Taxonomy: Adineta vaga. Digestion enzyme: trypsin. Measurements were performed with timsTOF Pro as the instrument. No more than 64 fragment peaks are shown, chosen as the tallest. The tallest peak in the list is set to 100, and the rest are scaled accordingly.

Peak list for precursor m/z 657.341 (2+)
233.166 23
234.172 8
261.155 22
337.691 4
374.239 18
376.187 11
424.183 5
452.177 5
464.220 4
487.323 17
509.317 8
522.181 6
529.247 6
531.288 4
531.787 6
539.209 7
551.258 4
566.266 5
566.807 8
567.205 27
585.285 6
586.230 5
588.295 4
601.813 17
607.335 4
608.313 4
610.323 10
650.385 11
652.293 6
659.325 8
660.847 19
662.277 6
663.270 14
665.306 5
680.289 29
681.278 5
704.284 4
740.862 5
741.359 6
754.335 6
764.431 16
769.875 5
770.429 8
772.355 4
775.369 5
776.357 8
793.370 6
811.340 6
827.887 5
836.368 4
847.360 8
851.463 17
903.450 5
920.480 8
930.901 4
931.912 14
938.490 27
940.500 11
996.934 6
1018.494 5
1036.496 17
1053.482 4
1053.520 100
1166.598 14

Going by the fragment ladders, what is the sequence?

From precursor m/z 657.341 and charge 2+, the neutral mass comes to 1312.667 Da.

y-ion series, C-terminus onward, starting at 19.018 (water plus a proton):
y 374.239: +355.221 = a stretch of undetermined residues
y 487.323: +113.084 = L/I
y 650.385: +163.062 = Y
y 764.431: +114.046 = N
y 851.463: +87.032 = S
y 938.490: +87.027 = S
y 1166.598: +228.108 = a gap (could be D + L/I, or E + V, or M + P, in either order)
MH+ - last y ion: 147.08 = F

The b ions, taken from the N-terminus, build up from a proton (1.007):
b2 261.155: +260.148 = a gap (could be F + L/I, in either order)
b3 376.187: +115.032 = D
b 1053.520: +677.333 = a stretch of undetermined residues
Step from the last b ion to MH+ less water: 242.14 = a gap (could be E + L/I, or K + N, in either order)

Across the two ladders, b 261.155 to the complement of y 1166.598: 113.07 = L/I
Across the two ladders, b 1053.520 to the complement of y 374.239: 113.08 = L/I

These steps get as far as FLDSSNYLL(242.14 Da), leaving the gaps open. Each L may be isoleucine.

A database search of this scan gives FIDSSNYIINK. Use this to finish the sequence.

242.14 = NK (calculated 242.138)
Calculated mass 1312.666 Da; observed 1312.667 Da.

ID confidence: very strong, 99%
Peak annotations: 374.239 = y3; 487.323 = y4; 650.385 = y5; 764.431 = y6; 851.463 = y7; 938.490 = y8; 1166.598 = y10; 261.155 = b2; 376.187 = b3; 1053.520 = b9; 920.480 = y8-18; 1036.496 = b9-17; 233.166 = a2; 452.177 = internal SSNY